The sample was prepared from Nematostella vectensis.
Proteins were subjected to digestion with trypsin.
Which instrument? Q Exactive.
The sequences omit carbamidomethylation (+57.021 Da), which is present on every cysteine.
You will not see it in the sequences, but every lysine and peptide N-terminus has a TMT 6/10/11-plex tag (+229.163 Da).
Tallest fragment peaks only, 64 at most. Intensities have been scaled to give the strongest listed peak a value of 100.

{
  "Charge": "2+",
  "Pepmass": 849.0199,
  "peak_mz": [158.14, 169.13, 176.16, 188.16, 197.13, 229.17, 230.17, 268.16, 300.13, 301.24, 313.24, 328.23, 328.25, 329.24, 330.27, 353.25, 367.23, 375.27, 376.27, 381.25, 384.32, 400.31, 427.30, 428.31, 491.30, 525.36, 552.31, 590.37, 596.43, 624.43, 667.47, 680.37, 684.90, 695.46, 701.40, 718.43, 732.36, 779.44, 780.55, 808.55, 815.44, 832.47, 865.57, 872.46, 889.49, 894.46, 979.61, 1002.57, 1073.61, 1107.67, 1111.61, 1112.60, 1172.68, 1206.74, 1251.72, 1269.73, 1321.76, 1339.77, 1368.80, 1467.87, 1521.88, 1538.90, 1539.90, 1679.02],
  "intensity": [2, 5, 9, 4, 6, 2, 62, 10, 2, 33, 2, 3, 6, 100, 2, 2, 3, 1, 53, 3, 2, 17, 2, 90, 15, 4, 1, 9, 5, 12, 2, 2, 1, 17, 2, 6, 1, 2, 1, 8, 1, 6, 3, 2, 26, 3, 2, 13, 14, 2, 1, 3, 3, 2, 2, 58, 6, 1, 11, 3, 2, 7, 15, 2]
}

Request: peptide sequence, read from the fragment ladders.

Precursor (2+) at m/z 849.0199: neutral mass 1696.025 Da.

The y series is read from the C-terminus and starts from water plus a proton (19.018):
y1 376.27: +357.25 = K(+229.16)
y2 491.30: +115.03 = D
y3 590.37: +99.07 = V
y4 718.43: +128.06 = Q
y5 832.47: +114.04 = N
y6 889.49: +57.02 = G
y7 1002.57: +113.08 = L/I
y8 1073.61: +71.04 = A
y9 1172.68: +99.07 = V
y10 1269.73: +97.05 = P
y11 1368.80: +99.07 = V
Intact peptide (MH+) less the final y ion: 328.23 = V with the terminal +229.16

b ions read from the N-terminal end; the starting point is a proton (1.007):
b1 329.24: +328.23 = V with the terminal +229.16
b2 428.31: +99.07 = V
b3 525.36: +97.05 = P
b4 624.43: +99.07 = V
b5 695.46: +71.03 = A
b6 808.55: +113.09 = L/I
b7 865.57: +57.02 = G
b8 979.61: +114.04 = N
b9 1107.67: +128.06 = Q
b10 1206.74: +99.07 = V
b11 1321.76: +115.02 = D
Last b ion to MH+ minus water: 357.26 = K(+229.16)

VVPVAIGNQVDK matches; calculated mass 1696.029 Da. Note that the steps do not separate L from I.

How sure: 99%
Labelled peaks: 169.13: internal-VP-CO | 197.13: internal-VP | 230.17: tag ion | 268.16: internal-PVA | 300.13: internal-GNQ | 301.24: a1 | 329.24: b1 | 367.23: internal-VPVA | 376.27: y1 | 381.25: internal-PVAI | 400.31: a2 | 428.31: b2 | 491.30: y2 | 525.36: b3 | 552.31: internal-PVAIGN | 590.37: y3 | 596.43: a4 | 624.43: b4 | 667.47: a5 | 684.90: y11++ | 695.46: b5 | 701.40: y4-NH3 | 718.43: y4 | 780.55: a6 | 808.55: b6 | 815.44: y5-NH3 | 832.47: y5 | 865.57: b7 | 872.46: y6-NH3 | 889.49: y6 | 979.61: b8 | 1002.57: y7 | 1073.61: y8 | 1107.67: b9 | 1172.68: y9 | 1206.74: b10 | 1251.72: y10-H2O | 1269.73: y10 | 1321.76: b11 | 1368.80: y11